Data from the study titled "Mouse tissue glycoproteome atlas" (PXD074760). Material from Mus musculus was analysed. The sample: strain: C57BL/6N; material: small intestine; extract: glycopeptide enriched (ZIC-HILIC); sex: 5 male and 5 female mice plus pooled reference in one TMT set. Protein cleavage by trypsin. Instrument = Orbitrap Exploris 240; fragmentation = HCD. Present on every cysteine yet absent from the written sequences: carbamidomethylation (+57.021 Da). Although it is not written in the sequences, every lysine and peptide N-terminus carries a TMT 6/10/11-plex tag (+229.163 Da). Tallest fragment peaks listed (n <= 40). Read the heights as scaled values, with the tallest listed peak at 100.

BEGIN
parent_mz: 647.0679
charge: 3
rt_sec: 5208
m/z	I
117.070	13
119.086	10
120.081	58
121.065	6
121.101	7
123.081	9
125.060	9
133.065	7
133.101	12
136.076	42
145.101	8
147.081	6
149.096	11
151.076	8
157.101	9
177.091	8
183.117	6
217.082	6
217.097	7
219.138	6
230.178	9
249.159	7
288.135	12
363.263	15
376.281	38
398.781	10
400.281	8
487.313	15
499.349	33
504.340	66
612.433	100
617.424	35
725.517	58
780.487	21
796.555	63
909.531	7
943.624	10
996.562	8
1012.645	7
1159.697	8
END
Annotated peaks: {"y1": 376.281, "y2": 504.340, "y3": 617.424, "y4": 780.487, "y5": 909.531, "y6": 996.562, "b2": 400.281, "b3": 499.349, "b4": 612.433, "b5": 725.517, "b6": 796.555, "b7": 943.624, "b9": 1159.697, "y2-NH3": 487.313, "b8-H2O": 1012.645, "int SQ[+0.9840]": 217.082, "immonium F": 120.081, "immonium Y": 136.076}
Peptide call: GLVLIAFSQ[+0.9840]YLQK
ID confidence: high, 99%
Mods: deamidation on Q9
Molecular formula: C87[13C]8H153N17[15N]2O23
Theoretical neutral mass: 1938.1596 Da
Intensity explained: 75%
Bond coverage: 11 of 12
Precursor neutral mass: 1938.182 Da